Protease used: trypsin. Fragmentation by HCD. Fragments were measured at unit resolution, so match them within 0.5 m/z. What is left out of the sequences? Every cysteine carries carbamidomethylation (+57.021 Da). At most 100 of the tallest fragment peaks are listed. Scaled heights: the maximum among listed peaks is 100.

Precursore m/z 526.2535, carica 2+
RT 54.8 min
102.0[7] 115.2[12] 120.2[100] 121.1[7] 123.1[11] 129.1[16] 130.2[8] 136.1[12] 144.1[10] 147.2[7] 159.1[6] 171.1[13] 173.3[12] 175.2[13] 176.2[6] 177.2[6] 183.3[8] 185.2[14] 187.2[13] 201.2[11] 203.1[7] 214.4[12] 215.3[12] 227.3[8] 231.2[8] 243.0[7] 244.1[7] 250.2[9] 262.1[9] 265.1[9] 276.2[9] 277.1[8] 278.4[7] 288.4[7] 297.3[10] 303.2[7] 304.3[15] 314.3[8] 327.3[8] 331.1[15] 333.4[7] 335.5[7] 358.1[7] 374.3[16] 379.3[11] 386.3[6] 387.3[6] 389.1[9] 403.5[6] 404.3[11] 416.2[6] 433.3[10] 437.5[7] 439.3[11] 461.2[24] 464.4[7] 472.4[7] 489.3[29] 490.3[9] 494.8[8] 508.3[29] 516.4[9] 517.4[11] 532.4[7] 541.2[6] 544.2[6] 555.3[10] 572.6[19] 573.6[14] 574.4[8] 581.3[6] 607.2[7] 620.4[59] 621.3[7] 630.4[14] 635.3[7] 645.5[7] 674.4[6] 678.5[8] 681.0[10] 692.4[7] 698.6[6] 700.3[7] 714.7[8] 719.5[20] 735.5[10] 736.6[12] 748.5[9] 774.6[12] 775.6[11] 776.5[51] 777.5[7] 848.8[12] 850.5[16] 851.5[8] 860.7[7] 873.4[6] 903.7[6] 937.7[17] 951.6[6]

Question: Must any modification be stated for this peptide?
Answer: None to report.

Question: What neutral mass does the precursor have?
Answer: 1050.492 Da, calculated as (m/z − 1.00728) × 2.

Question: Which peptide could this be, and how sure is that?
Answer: AGFGVMDAAGR
Assignment confidence: 99%

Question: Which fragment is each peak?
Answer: 120.2: imm(F), 129.1: b2, 175.2: y1, 276.2: b3, 303.2: y3, 333.4: b4, 374.3: y4, 472.4: y5-NH3, 489.3: y5, 490.3: y5 13C, 517.4: parent-H2O++, 620.4: y6, 621.3: y6 13C, 678.5: b7, 719.5: y7, 776.5: y8, 777.5: y8 13C

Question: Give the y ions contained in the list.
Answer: y1, y3, y4, y5, y6, y7 and y8.

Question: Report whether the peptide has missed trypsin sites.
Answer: Count: 0.